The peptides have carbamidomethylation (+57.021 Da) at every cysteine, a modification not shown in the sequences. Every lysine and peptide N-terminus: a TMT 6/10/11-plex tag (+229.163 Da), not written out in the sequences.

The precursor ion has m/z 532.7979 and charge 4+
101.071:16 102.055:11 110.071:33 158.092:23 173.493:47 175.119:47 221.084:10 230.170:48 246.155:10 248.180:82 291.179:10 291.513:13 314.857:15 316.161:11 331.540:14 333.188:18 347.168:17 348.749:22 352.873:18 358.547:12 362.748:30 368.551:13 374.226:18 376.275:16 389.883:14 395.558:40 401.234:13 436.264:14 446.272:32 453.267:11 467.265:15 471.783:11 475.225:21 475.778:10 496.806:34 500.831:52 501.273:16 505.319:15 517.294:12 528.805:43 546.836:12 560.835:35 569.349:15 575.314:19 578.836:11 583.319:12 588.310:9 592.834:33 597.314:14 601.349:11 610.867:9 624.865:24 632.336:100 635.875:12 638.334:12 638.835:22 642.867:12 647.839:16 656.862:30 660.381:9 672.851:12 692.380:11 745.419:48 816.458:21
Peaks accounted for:
  101.071 imm Q
  102.055 imm E
  110.071 imm H
  158.092 y1-NH3
  175.119 y1
  230.170 cleaved tag
  246.155 y2
  291.179 b3^3+
  314.857 b4^3+
  316.161 y3-NH3
  333.188 y3
  352.873 b5^3+
  362.748 b2^2+
  395.558 b6^3+
  436.264 b3^2+
  446.272 y4
  471.783 b4^2+
  528.805 b5^2+
  575.314 y5
  592.834 b6^2+
  632.336 y6
  656.862 b7^2+
  692.380 b8^2+
  745.419 y7
  816.458 y8
Assignment: KHM[Oxidation]ANQQALGELSAR, 99%
Modified residues: oxidation on M3
Chemical formula: C84[13C]8H156N26[15N]2O27S
Matched intensity: 49%
Backbone bonds with an ion: 13 of 14
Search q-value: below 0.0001
Stretches of unproven order: K1-H2

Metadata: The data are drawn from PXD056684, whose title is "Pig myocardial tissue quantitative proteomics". The sample was sourced from Sus scrofa domesticus. Myocardial proteins were digested with trypsin on 30K filters and labelled with TMT10plex. Peptides were separated on a 50 cm C18 nano-column with a 300 min gradient and analysed on an Orbitrap Fusion by DDA with HCD fragmentation. Experimental condition: strain: Large White; material: myocardial tissue. Peptides were produced with trypsin as the protease. Data were collected with HCD fragmentation on Orbitrap Fusion.